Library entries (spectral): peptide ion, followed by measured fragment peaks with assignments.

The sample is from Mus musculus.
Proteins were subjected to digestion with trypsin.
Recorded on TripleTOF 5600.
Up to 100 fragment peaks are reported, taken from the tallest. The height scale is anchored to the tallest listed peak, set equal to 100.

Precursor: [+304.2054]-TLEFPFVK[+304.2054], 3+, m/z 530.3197
102.055(3.2%) immonium E
103.053(8.5%)
110.072(2.3%)
129.102(5.6%)
130.068(2.2%)
130.086(3.9%)
136.076(2.7%)
139.086(4.3%)
141.092(5.1%)
141.101(4.8%)
143.101(13.9%)
145.104(15.9%)
147.107(9.4%)
149.116(3.0%)
157.098(3.1%)
159.090(2.7%)
159.108(2.7%)
160.086(6.6%)
161.109(3.9%)
162.096(2.4%)
163.110(3.0%)
187.125(2.4%)
187.147(5.1%)
201.182(44.0%)
203.183(17.9%)
205.191(7.5%)
207.059(3.8%)
213.113(3.7%)
215.120(10.3%)
215.141(2.5%)
217.133(35.5%) FP-CO internal
219.146(3.8%)
219.191(27.5%)
221.195(10.5%)
223.202(5.0%)
233.131(5.0%)
243.134(2.8%) LE internal
245.128(17.9%) FP internal
304.225(2.3%)
305.208(4.3%)
305.210(11.6%) intact tag
323.217(2.6%)
332.199(2.3%)
344.194(2.8%) PFV internal
362.229(12.5%)
380.197(2.5%)
388.246(31.1%)
390.296(2.3%)
406.254(26.2%) b1
418.295(10.5%)
440.273(9.0%)
447.318(2.6%)
450.306(3.0%)
451.314(60.0%) y1
473.337(9.1%)
475.328(3.0%)
487.314(2.8%)
491.345(10.5%) a2
501.331(13.0%) b2-H2O
505.326(4.0%)
518.328(3.2%)
518.347(2.3%)
519.341(36.3%) b2
538.347(12.2%)
549.382(3.1%)
550.380(49.4%) y2
574.348(9.0%)
576.329(3.0%)
592.353(8.2%) y7 2+
597.307(3.5%)
620.390(20.9%) a3
630.371(5.5%) b3-H2O
647.382(4.2%)
648.383(100.0%) b3
649.412(2.5%)
663.439(2.7%)
673.418(3.5%)
675.420(3.2%)
685.408(4.3%)
691.424(6.5%)
697.449(16.1%) y3
698.471(2.3%)
702.318(7.6%)
703.316(8.2%)
767.457(13.4%) a4
777.445(3.4%) b4-H2O
794.501(18.2%)
794.510(3.8%) y4
795.448(45.1%) b4
803.357(4.0%)
804.366(8.7%)
823.464(3.1%)
831.351(4.4%)
831.383(2.6%)
832.359(8.3%)
875.395(2.5%)
902.405(3.2%)
903.392(2.8%)
905.505(3.2%)
1039.576(4.5%) b6
P(correct): 99%